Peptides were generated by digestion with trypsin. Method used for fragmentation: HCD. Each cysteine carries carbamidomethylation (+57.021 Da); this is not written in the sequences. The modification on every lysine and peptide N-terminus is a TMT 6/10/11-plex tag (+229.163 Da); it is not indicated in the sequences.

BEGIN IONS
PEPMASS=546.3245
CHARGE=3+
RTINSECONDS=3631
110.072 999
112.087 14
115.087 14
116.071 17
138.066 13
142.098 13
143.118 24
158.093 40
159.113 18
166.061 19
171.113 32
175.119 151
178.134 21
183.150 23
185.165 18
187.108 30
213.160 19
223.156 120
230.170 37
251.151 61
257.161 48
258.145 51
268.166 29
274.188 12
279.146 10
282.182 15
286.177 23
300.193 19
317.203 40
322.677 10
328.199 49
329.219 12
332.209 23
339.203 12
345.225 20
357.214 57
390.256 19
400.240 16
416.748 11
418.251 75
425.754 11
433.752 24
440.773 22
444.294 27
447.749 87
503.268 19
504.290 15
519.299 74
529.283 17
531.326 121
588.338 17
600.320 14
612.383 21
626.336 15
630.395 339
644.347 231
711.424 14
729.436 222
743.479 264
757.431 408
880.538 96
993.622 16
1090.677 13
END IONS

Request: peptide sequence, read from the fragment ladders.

The 3+ precursor ion, m/z 546.3245, has neutral mass 1635.952 Da.

Start at 19.018 (water plus a proton) and follow the y series from the C-terminus:
y1 175.119: +156.101 = R
y2 274.188: +99.069 = V
y3 345.225: +71.037 = A
y4 444.294: +99.069 = V
y5 531.326: +87.032 = S
y6 630.395: +99.069 = V
y7 743.479: +113.084 = L/I
y8 880.538: +137.059 = H
y9 993.622: +113.084 = L/I
y10 1090.677: +97.055 = P
MH+ - last y ion: 546.28 = possibly M + W, after taking off the terminal +229.16 (order not shown)

Reading the b ions from the N-terminus, with a proton (1.007) as the start:
b1 317.203: +316.196 = S with the terminal +229.16
b2 418.251: +101.048 = T
b4 644.347: +226.096 = possibly E + P (order not shown)
b5 757.431: +113.084 = L/I

Between the cleavages of b 418.251 and y 1090.677, by the precursor mass: 129.04 = E

The matched sequence, STEPIHIVSVAVR, has a theoretical mass of 1635.951 Da. Note that the steps do not separate L from I.

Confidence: 0.99
Annotated peaks:
175.119 → y1+
274.188 → y2+
345.225 → y3+
444.294 → y4+
531.326 → y5+
630.395 → y6+
743.479 → y7+
880.538 → y8+
440.773 → y8++
993.622 → y9+
1090.677 → y10+
317.203 → b1+
418.251 → b2+
644.347 → b4+
757.431 → b5+
447.749 → b6++
504.290 → b7++
158.093 → y1-NH3+
257.161 → y2-NH3+
328.199 → y3-NH3+
612.383 → y6-H2O+
400.240 → b2-H2O+
529.283 → b3-H2O+
626.336 → b4-H2O+
588.338 → b9-H2O++
390.256 → a2+
519.299 → a3+
729.436 → a5+
143.118 → int VA-CO
159.113 → int VS-CO
171.113 → int VA
185.165 → int IV-CO
187.108 → int VS
213.160 → int IV
223.156 → int IH-CO
251.151 → int IH
258.145 → int SVA
268.166 → int VSV-H2O
282.182 → int IVS-H2O
286.177 → int VSV
300.193 → int IVS
357.214 → int VSVA
110.072 → immonium H
112.087 → immonium R-NH3
230.170 → cleaved tag